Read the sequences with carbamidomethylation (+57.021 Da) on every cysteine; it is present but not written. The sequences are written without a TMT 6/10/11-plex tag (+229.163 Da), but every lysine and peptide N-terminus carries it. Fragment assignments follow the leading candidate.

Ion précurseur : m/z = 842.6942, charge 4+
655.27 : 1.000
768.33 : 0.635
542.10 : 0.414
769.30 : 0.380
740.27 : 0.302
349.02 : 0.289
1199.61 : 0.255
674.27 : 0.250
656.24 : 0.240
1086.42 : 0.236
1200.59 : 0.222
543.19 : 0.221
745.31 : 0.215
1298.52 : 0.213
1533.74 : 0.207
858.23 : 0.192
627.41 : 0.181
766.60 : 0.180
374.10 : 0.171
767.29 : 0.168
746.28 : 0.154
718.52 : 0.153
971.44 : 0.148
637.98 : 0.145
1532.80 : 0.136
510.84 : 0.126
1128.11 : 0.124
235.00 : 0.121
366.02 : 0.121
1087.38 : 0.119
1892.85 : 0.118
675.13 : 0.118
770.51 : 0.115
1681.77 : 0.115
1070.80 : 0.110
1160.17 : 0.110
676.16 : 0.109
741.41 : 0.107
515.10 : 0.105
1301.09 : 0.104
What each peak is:
349.02 → y3
374.10 → b2
542.10 → b4
655.27 → b5
674.27 → y6
675.13 → y6 M+1
718.52 → y13++
745.31 → y7
766.60 → y14++
768.33 → b6
769.30 → b6 M+1
858.23 → y8
971.44 → y9
1086.42 → y10
1087.38 → y10 M+1
1298.52 → y12 or b23-H3PO4++
1301.09 → y23++
1532.80 → y14
Proposed peptide: GSPALLPST(ph)PTM(ox)PLFPHVLDLLAPLDSSR
Match probability: 60%
Also possible: GSPALLPS(ph)TPTM(ox)PLFPHVLDLLAPLDSSR, 30%; GSPALLPSTPT(ph)M(ox)PLFPHVLDLLAPLDSSR, 5%
From protein: Zinc finger CCCH domain-containing protein 7B (ZC3H7B, Q9UGR2)
Taxon: Homo sapiens
Measured neutral mass: 3366.748 Da

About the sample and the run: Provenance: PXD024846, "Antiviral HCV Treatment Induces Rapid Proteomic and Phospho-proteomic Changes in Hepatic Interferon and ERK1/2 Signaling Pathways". The sample was prepared from Homo sapiens. Instrument for these spectra: Orbitrap Fusion. The fragment scans are low resolution (about ±0.5 m/z).